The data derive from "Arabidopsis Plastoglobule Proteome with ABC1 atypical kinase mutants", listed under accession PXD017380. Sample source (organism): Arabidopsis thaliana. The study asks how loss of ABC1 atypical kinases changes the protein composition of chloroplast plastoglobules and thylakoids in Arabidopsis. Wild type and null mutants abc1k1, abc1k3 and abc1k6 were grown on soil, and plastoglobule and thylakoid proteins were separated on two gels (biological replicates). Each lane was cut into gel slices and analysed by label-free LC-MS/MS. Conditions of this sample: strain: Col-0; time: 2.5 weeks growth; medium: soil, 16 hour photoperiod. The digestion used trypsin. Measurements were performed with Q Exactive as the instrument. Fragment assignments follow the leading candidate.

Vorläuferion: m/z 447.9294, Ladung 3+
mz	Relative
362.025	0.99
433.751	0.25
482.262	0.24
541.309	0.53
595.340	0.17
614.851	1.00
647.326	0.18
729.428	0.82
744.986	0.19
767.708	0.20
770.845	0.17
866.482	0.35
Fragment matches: 729.428 = y6, 866.482 = y7 +H, 433.751 = y7++, 541.309 = y9++ +SK, 614.851 = y10++ +F, 595.340 = b5-H2O
Proposed sequence: IFSKHPQLFPK
Chance of being right: 90%
Elemental formula: C66H100N16O14; Monoisotopic mass: 1340.7605 Da; Bond coverage: 4 of 10; Measured neutral mass: 1340.766 Da